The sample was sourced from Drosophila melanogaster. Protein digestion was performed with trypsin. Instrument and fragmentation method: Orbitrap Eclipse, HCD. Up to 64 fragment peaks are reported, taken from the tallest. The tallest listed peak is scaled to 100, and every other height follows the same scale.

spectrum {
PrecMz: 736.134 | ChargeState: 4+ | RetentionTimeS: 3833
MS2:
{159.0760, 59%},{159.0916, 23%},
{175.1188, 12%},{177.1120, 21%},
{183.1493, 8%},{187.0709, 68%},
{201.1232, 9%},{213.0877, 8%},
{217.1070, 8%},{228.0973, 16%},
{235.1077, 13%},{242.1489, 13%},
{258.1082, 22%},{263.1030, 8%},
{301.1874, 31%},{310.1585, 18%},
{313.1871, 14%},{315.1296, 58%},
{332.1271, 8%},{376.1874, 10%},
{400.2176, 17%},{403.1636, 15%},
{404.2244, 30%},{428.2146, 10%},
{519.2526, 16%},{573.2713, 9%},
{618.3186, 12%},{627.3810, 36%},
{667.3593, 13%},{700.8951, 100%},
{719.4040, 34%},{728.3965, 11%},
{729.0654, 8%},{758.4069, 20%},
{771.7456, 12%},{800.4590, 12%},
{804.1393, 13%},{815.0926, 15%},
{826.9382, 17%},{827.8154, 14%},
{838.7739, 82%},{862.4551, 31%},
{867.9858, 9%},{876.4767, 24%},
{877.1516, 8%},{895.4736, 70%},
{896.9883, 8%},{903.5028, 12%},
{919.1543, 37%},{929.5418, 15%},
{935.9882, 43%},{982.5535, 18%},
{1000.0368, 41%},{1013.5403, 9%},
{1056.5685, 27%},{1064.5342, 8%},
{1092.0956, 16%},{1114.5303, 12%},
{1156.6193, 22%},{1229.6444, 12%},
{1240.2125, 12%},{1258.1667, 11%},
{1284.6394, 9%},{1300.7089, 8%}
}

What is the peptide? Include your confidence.
DAAGIAMEAIKFAHDTRVDVVLVDTAGR, probability 0.99

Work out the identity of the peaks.
y1+ = 175.12 | y4+ = 404.22 | y5+ = 519.25 | y6+ = 618.32 | y9+ = 929.54 | y13++ = 700.90 | y14++ = 758.41 | y15++ = 826.94 | y16++ = 862.46 | y17++ = 935.99 | y18++ = 1000.04 | y19++ = 1056.57 | y20++ = 1092.10 | y20+++ = 728.40 | y21++ = 1156.62 | y22+++ = 815.09 | y23+++ = 838.77 | y24+++ = 876.48 | y25+++ = 895.47 | y26+++ = 919.15 | b2+ = 187.07 | b3+ = 258.11 | b4+ = 315.13 | b5+ = 428.21 | a2+ = 159.08 | a5+ = 400.22 | internal AGI = 242.15 | internal AAGI = 313.19 | internal AME = 332.13 | internal AMEA = 403.16

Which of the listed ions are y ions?
y1, y4, y5, y6, y9, y13, y14, y15, y16, y17, y18, y19, y20, y21, y22, y23, y24, y25 and y26.

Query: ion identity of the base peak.
The peak at m/z 700.8951 is assigned to y13++, which represents the last 13 residues (TRVDVVLVDTAGR), charge 2+.

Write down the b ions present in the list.
b2, b3, b4 and b5.

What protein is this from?
Signal recognition particle receptor subunit alpha homolog (SrpRalpha, Q9U5L1), residues 474 to 501.